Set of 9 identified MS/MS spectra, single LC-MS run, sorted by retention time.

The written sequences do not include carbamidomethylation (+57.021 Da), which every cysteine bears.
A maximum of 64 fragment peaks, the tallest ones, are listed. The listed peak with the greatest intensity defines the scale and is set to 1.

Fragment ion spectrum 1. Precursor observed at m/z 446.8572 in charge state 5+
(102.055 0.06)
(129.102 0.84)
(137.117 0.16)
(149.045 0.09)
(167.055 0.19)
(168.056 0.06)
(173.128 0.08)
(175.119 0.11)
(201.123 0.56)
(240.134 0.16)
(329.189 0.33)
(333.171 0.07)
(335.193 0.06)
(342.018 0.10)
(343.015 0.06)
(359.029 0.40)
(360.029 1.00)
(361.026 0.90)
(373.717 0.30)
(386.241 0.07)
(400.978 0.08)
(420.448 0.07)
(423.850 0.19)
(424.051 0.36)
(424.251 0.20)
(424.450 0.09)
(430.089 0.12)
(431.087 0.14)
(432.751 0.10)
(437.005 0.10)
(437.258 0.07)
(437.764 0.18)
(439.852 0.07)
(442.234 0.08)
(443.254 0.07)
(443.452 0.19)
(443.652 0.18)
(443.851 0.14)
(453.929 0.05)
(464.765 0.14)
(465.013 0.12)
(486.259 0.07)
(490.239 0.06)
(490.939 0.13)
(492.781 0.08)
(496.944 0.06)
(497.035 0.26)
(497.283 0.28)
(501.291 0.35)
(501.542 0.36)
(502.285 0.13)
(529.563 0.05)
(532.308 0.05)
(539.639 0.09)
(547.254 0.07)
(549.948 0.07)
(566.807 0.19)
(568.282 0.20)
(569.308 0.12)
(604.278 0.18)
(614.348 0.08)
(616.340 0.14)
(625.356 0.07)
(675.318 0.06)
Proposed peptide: DLKEKKEKVEEKASRKER, near certain
Mods: none
Chemical formula: C94H168N30O32
Organism: Homo sapiens
Order not shown by the fragments: L2-K3, A13-E17
Peak assignments: 175.119 = y1, 373.717 = y6++, 437.764 = y7++, 502.285 = y8++, 335.193 = y8+++, 566.807 = y9++, 616.340 = y10++, 453.929 = y11+++, 496.944 = y12+++, 539.639 = y13+++, 625.356 = y15+++, 423.850 = y17^5, 486.259 = b4, 614.348 = b5, 329.189 = y5-H2O++, 201.123 = a2, 443.254 = precursor-H2O^5, 443.452 = precursor-NH3^5, 386.241 = int. KEK, 102.055 = E immonium, 424.051 = y17^5 isotope, 424.251 = y17^5 2nd isotope, 424.450 = y17^5 3rd isotope, 443.652 = precursor-NH3^5 isotope, 443.851 = precursor-NH3^5 2nd isotope

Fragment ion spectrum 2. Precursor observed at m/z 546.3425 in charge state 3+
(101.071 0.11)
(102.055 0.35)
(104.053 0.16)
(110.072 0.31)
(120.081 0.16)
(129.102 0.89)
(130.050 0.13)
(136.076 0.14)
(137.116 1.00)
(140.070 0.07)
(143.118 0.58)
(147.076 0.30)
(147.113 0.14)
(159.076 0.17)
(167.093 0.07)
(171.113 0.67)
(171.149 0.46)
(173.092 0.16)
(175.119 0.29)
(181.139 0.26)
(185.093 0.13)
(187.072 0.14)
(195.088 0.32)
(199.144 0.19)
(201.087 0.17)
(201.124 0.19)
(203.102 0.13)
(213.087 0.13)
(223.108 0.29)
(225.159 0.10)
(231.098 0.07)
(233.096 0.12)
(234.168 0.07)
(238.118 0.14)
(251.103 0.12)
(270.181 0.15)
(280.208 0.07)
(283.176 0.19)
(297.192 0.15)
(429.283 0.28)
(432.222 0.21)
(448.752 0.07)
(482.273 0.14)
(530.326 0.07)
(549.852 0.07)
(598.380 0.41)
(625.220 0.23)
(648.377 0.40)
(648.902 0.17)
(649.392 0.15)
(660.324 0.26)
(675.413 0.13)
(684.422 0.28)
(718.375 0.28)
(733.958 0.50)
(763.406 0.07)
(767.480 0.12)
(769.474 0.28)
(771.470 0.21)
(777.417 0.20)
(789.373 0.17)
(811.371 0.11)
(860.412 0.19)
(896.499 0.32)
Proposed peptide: VAVATPAKKAAVTPGKK, near certain
Mods: none
Chemical formula: C74H133N21O20
Organism: Homo sapiens
Order not shown by the fragments: A7-K9, A10-V12, P14-K16
Peak assignments: 147.113 = y1, 429.283 = y4, 530.326 = y5, 771.470 = y8, 549.852 = y11++, 598.380 = y12++, 648.902 = y13++, 684.422 = y14++, 733.958 = y15++, 769.474 = y16++, 171.113 = b2, 270.181 = b3, 129.102 = y1-H2O, 675.413 = y14-H2O++, 143.118 = a2, 283.176 = int. PGK, 297.192 = int. PAK

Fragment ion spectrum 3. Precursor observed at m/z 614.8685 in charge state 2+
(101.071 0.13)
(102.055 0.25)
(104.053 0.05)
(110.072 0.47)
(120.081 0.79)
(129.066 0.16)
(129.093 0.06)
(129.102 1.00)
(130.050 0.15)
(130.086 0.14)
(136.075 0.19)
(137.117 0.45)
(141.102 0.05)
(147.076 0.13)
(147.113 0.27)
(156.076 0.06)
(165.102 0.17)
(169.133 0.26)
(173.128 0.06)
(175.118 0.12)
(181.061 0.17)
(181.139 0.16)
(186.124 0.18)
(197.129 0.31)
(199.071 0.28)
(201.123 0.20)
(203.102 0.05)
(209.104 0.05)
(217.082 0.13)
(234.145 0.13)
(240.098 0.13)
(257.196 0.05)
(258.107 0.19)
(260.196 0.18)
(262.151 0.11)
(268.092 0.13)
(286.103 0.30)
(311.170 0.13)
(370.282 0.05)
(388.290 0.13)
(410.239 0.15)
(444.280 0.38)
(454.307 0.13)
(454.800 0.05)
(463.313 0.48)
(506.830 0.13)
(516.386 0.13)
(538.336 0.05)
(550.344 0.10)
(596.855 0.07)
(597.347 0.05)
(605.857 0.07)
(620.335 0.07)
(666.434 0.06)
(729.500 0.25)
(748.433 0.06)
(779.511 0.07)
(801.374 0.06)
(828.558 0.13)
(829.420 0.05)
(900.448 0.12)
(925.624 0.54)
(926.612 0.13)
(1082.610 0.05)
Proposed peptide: [Acetyl]-SSSPVNVKKLK, near certain
Mods: acetylation on the N-terminus
Chemical formula: C54H97N15O17
Organism: Homo sapiens
Order not shown by the fragments: N6-V7
Peak assignments: 147.113 = y1, 260.196 = y2, 388.290 = y3, 516.386 = y4, 729.500 = y6, 828.558 = y7, 925.624 = y8, 463.313 = y8++, 506.830 = y9++, 550.344 = y10++, 130.050 = b1, 217.082 = b2, 1082.610 = b10, 129.102 = y1-H2O, 130.086 = y1-NH3, 370.282 = y3-H2O, 454.800 = y8-NH3++, 199.071 = b2-H2O, 286.103 = b3-H2O, 102.055 = a1, 605.857 = precursor-H2O++, 311.170 = int. PVN, 410.239 = int. PVNV, 538.336 = int. PVNVK, 666.434 = int. PVNVKK

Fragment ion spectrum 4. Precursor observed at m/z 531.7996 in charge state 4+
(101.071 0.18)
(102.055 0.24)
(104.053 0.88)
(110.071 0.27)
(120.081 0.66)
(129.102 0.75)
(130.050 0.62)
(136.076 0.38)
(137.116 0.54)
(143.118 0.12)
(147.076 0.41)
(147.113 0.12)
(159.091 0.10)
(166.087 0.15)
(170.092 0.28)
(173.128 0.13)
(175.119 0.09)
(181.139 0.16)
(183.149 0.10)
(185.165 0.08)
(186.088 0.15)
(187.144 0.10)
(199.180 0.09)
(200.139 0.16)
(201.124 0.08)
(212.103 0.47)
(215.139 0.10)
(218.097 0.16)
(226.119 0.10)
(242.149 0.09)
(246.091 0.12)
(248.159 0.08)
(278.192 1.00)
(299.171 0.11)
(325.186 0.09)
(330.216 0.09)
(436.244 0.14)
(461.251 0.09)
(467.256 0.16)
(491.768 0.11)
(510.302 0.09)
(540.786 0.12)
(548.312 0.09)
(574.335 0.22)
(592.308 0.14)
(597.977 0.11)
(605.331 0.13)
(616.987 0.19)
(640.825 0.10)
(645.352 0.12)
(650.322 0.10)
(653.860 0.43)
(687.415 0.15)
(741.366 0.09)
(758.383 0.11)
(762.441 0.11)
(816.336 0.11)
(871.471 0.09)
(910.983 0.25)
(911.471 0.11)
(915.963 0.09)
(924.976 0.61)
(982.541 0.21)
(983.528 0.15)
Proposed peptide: FKGQILMPNIGYGSNKKTK, near certain
Mods: none
Chemical formula: C96H158N26O26S
Organism: Homo sapiens
Order not shown by the fragments: F1-Q4, G11-Y12, G13-K17
Peak assignments: 147.113 = y1, 248.159 = y2, 762.441 = y7, 982.541 = y9, 491.768 = y9++, 548.312 = y10++, 605.331 = y11++, 653.860 = y12++, 436.244 = y12+++, 461.251 = b4, 574.335 = b5, 687.415 = b6, 129.102 = y1-H2O, 645.352 = y12-NH3++, 299.171 = int. GQI, 325.186 = int. PNI, 101.071 = Q immonium, 104.053 = M immonium, 120.081 = F immonium, 136.076 = Y immonium

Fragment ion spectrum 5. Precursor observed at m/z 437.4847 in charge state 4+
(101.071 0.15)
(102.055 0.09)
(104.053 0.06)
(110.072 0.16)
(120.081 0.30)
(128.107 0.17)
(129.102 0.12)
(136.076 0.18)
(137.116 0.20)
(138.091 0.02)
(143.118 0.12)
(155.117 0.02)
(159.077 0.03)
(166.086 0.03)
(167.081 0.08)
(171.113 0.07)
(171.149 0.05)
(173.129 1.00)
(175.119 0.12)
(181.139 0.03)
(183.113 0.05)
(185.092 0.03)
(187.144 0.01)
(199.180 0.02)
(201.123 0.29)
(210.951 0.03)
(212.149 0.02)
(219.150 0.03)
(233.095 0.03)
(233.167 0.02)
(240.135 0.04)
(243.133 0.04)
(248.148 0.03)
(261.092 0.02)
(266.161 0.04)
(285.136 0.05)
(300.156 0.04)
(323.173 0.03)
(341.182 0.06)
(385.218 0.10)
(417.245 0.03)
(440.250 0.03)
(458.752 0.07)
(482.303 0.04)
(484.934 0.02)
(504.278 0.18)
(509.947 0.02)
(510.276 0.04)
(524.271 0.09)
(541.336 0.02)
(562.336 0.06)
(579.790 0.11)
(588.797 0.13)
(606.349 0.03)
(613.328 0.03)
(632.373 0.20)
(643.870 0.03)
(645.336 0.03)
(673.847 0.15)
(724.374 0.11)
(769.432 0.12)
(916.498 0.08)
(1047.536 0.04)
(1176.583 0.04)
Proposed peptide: TVVTGIEMFHKSLER, near certain
Mods: none
Chemical formula: C77H127N21O23S
Organism: Homo sapiens
Order not shown by the fragments: T1-V2, L13-E14
Peak assignments: 175.119 = y1, 417.245 = y3, 504.278 = y4, 632.373 = y5, 769.432 = y6, 385.218 = y6++, 916.498 = y7, 458.752 = y7++, 1047.536 = y8, 524.271 = y8++, 1176.583 = y9, 588.797 = y9++, 645.336 = y10++, 673.847 = y11++, 724.374 = y12++, 201.123 = b2, 579.790 = y9-H2O++, 183.113 = b2-H2O, 440.250 = b5-H2O, 613.328 = b11-H2O++, 173.129 = a2, 143.118 = int. GI-CO, 159.077 = int. TG, 171.113 = int. GI, 233.095 = int. EM-CO, 243.133 = int. IE, 261.092 = int. EM, 266.161 = int. HK, 285.136 = int. FH, 300.156 = int. GIE, 102.055 = E immonium, 104.053 = M immonium, 110.072 = H immonium, 120.081 = F immonium

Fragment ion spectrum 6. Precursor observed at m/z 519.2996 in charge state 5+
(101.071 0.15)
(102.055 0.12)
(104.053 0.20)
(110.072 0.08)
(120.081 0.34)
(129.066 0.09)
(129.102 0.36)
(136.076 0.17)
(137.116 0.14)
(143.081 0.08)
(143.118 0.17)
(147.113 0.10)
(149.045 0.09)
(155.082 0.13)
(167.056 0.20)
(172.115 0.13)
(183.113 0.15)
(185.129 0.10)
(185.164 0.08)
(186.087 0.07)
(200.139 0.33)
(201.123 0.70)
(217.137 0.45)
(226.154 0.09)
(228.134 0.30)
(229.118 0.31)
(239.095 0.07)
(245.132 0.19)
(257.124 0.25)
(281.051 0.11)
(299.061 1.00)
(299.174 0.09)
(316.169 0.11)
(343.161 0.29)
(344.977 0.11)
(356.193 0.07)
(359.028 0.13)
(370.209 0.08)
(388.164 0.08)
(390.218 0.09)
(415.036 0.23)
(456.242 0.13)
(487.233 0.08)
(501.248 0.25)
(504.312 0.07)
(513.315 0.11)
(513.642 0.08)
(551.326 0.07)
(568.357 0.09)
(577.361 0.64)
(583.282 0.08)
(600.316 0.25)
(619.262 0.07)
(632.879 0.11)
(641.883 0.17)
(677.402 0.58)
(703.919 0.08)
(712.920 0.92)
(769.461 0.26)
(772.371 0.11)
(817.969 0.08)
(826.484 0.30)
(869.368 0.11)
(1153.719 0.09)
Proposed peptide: MIAGQVLDINLAAEPKVNRGKAGVK, very likely
Mods: none
Chemical formula: C113H198N34O33S
Organism: Homo sapiens
Order not shown by the fragments: M1-I2, G4-Q5, L7-I9, P15-V24
Peak assignments: 147.113 = y1, 1153.719 = y11, 577.361 = y11++, 641.883 = y12++, 677.402 = y13++, 712.920 = y14++, 769.461 = y15++, 513.315 = y15+++, 826.484 = y16++, 551.326 = y16+++, 245.132 = b2, 316.169 = b3, 501.248 = b5, 600.316 = b6, 129.102 = y1-H2O, 632.879 = y12-H2O++, 703.919 = y14-H2O++, 817.969 = y16-NH3++, 217.137 = a2, 228.134 = int. AGV, 257.124 = int. AGQ, 299.174 = int. NLA, 343.161 = int. DIN, 356.193 = int. AGQV, 370.209 = int. IAGQ, 456.242 = int. QVLD, 101.071 = Q immonium, 102.055 = E immonium, 104.053 = M immonium

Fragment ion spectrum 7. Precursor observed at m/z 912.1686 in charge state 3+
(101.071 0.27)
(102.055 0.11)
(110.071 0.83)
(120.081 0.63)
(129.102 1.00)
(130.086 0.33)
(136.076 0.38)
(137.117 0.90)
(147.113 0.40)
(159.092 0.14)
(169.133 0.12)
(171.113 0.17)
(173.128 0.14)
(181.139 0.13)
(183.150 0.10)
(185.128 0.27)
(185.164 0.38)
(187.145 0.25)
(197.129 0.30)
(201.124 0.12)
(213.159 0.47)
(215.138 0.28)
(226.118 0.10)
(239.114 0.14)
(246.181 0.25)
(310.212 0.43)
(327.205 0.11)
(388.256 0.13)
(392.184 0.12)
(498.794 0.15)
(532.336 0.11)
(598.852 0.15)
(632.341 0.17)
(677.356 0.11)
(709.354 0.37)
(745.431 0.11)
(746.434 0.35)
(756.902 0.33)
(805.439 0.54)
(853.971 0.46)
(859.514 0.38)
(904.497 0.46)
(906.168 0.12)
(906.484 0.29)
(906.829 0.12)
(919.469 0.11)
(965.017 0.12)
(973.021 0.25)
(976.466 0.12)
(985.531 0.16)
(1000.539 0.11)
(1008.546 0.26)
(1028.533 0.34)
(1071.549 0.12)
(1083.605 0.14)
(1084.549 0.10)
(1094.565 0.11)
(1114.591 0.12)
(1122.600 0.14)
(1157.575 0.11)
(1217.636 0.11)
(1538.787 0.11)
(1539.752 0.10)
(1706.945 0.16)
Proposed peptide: LTLYDIAHTPGVAADLSHIETKAAVK, near certain
Mods: none
Chemical formula: C123H200N32O38
Organism: Homo sapiens
Order not shown by the fragments: L1-T2, L3-Y4, D5-I6, G11-D15, E20-K22
Peak assignments: 147.113 = y1, 246.181 = y2, 388.256 = y4, 746.434 = y7, 859.514 = y8, 498.794 = y9++, 1083.605 = y10, 598.852 = y11++, 805.439 = y16++, 1706.945 = y17, 853.971 = y17++, 904.497 = y18++, 973.021 = y19++, 1008.546 = y20++, 1122.600 = y22++, 215.138 = b2, 1028.533 = b9, 1538.787 = b15, 129.102 = y1-H2O, 130.086 = y1-NH3, 197.129 = b2-H2O, 310.212 = b3-H2O, 632.341 = b12-H2O++, 187.145 = a2, 1000.539 = a9, 906.168 = precursor-H2O+++, 906.484 = precursor-NH3+++, 171.113 = int. VA, 173.128 = int. LS-CO, 185.128 = int. IA, 201.124 = int. LS, 239.114 = int. HT, 102.055 = E immonium, 110.071 = H immonium, 136.076 = Y immonium

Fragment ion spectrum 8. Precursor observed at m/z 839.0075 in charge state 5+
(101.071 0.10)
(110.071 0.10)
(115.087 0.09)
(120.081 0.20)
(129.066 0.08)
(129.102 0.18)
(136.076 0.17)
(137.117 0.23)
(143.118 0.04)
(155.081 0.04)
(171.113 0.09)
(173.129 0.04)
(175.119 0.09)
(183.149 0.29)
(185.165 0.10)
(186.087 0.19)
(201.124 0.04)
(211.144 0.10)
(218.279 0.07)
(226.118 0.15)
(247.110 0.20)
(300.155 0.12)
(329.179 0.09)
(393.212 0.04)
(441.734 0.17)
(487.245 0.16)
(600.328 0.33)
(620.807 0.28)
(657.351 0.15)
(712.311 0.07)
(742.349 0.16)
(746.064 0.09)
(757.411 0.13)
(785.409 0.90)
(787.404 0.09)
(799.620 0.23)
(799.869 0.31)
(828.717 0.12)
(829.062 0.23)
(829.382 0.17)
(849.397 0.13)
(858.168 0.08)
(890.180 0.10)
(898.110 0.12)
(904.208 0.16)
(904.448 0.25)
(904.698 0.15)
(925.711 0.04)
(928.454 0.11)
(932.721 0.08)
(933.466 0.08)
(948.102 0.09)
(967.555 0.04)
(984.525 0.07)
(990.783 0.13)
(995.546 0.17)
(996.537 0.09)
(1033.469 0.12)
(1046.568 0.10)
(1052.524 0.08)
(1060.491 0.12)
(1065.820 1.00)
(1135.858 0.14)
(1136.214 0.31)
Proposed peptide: RAMAGLGQPLPQEELDAMIREADVDQDGRVNYEEFAR picked at isotope +1, very likely
Mods: none
Chemical formula: C177H281N53O61S2
Organism: Homo sapiens
Order not shown by the fragments: R1-G5, E13-D16, A17-D23, Q26-D27, G28-A36
Peak assignments: 175.119 = y1, 620.807 = y10++, 742.349 = y12++, 799.869 = y13++, 849.397 = y14++, 828.717 = y21+++, 990.783 = y25+++, 1033.469 = y26+++, 1065.820 = y27+++, 487.245 = b5, 600.328 = b6, 657.351 = b7, 329.179 = b7++, 785.409 = b8, 393.212 = b8++, 441.734 = b9++, 995.546 = b10, 787.404 = b15-H2O++, 757.411 = a8, 967.555 = a10, 129.066 = int. AG, 143.118 = int. GL-CO, 171.113 = int. GL, 183.149 = int. PL-CO, 186.087 = int. GQ, 211.144 = int. PL, 226.118 = int. QP, 300.155 = int. LDA, 712.311 = int. PQEELD, 101.071 = Q immonium, 120.081 = F immonium, 136.076 = Y immonium

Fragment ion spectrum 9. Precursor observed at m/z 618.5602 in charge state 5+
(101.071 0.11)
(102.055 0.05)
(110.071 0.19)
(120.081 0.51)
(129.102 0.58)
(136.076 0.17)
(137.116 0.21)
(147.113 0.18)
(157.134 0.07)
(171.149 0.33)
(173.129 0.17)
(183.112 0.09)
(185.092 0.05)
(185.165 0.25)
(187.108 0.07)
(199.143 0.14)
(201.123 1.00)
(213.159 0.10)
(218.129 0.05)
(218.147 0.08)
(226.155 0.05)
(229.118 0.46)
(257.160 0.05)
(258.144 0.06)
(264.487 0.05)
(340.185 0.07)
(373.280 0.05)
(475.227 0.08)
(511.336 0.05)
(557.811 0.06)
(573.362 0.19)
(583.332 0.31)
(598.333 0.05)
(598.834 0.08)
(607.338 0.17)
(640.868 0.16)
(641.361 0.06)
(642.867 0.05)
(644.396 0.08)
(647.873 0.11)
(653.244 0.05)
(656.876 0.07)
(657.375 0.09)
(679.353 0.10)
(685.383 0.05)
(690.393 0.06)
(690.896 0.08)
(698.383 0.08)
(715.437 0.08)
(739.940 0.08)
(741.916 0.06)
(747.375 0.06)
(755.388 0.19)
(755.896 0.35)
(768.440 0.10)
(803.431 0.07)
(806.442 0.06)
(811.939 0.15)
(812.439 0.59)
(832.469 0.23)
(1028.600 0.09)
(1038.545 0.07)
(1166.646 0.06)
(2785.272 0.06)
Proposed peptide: VVLKSKDDQVTVIGAGVTLHEALAAAELLK, near certain
Mods: none
Chemical formula: C138H238N36O43
Organism: Homo sapiens
Order not shown by the fragments: L3-T11, T18-L19, E21-L23, A26-E27
Peak assignments: 147.113 = y1, 373.280 = y3, 573.362 = y5, 644.396 = y6, 715.437 = y7, 1028.600 = y10, 583.332 = y11++, 690.393 = y13++, 739.940 = y14++, 768.440 = y15++, 832.469 = y17++, 199.143 = b2, 607.338 = b11++, 656.876 = b12++, 741.916 = b14++, 129.102 = y1-H2O, 598.333 = b11-H2O++, 598.834 = b11-NH3++, 647.873 = b12-H2O++, 171.149 = a2, 258.144 = int. GVT, 101.071 = Q immonium, 102.055 = E immonium, 110.071 = H immonium, 657.375 = b12++ isotope, 690.896 = y13++ isotope

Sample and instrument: The sample under study is from Homo sapiens. Recorded for this sample: strain: MCF-7; material: cell lysate; method: SILAC, Q Exactive; silac pair: MCF-7 vs MCF-7 control. Protein cleavage by trypsin. MS2 fragmentation method: HCD.